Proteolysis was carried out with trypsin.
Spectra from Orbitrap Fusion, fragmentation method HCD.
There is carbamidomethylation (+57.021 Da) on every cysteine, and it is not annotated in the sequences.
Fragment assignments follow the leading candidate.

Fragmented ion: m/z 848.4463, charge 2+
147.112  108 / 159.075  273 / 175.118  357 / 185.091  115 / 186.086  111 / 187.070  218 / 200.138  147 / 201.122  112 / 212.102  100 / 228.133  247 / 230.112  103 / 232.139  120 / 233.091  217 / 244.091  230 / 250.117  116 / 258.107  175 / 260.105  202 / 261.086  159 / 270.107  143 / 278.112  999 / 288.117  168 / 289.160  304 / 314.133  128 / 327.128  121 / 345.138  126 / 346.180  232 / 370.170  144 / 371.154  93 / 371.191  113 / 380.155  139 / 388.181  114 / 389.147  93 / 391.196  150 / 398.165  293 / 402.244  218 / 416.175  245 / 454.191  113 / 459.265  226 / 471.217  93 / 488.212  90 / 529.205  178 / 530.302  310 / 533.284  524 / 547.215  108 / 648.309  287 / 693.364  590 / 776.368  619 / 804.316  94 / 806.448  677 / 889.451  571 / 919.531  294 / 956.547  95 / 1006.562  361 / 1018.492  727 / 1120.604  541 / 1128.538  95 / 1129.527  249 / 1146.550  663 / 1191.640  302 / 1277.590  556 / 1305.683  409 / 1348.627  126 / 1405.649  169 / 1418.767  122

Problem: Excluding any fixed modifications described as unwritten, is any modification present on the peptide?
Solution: No modifications to list.

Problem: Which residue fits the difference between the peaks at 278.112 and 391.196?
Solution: A gap of 113.084 fits leucine or isoleucine (L/I), residue mass 113.084.

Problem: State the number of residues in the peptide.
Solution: 15 amino acid residues.

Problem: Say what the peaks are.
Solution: 175.118 is y1; 232.139 is y2; 250.117 is a2; 260.105 is b2-H2O; 261.086 is b2-NH3; 278.112 is b2; 346.180 is y3; 391.196 is b3; 459.265 is y4; 488.212 is b4-NH3; 530.302 is y5; 693.364 is y6; 806.448 is y7; 919.531 is y8; 1006.562 is y9; 1120.604 is y10; 1191.640 is y11; 1305.683 is y12; 1418.767 is y13

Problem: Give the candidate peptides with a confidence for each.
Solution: YNLNANSIIYALNGR
Confidence: 0.99
Other candidates: nothing close

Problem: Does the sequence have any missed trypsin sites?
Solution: No missed cleavages.

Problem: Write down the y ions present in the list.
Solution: y1, y2, y3, y4, y5, y6, y7, y8, y9, y10, y11, y12 and y13.

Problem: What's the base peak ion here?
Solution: The identity of the m/z 278.112 peak is b2: the first 2 residues (YN), charge 1+.

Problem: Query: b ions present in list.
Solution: b2 and b3.